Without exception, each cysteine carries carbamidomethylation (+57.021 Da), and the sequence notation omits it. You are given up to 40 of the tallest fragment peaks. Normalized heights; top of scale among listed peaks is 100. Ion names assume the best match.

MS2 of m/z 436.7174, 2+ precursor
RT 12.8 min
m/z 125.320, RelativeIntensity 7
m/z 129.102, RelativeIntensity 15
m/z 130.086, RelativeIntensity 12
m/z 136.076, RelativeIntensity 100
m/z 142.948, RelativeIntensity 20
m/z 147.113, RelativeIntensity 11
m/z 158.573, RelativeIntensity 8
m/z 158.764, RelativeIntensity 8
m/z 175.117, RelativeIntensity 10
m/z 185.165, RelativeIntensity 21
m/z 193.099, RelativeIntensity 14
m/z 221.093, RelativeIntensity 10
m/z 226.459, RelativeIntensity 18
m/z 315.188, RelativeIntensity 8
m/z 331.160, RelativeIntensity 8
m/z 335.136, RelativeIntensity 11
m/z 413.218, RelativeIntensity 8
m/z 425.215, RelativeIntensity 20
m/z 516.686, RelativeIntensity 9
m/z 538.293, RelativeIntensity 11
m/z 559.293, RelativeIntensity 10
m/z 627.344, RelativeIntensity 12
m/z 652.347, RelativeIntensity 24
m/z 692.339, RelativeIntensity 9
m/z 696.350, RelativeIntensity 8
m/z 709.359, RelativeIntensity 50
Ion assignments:
175.117: y1 +R
425.215: y3 +YS
538.293: y4 +I
652.347: y5 +N
709.359: y6 +G
221.093: b2 +YG
335.136: b3 +N
692.339: y6-NH3
193.099: a2
136.076: imm. Y
Peptide matches:
#1 YGNIYSR 0.99
Modified residues: none | Chemical formula: C39H57N11O12 | Precursor error: +1.6 ppm | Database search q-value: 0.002 | Observed mass: 871.420 Da | Residues whose order the peaks leave open: Y5-S6

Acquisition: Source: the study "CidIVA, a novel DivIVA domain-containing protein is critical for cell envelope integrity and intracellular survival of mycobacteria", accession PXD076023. Recorded for this sample: organism: Mycobacterium smegmatis; material: cell lysate immunoprecipitate; treatment: anti-FLAG pull-down; time: 12 h growth. For digestion, trypsin was used. Recorded with HCD fragmentation (instrument: orbitrap).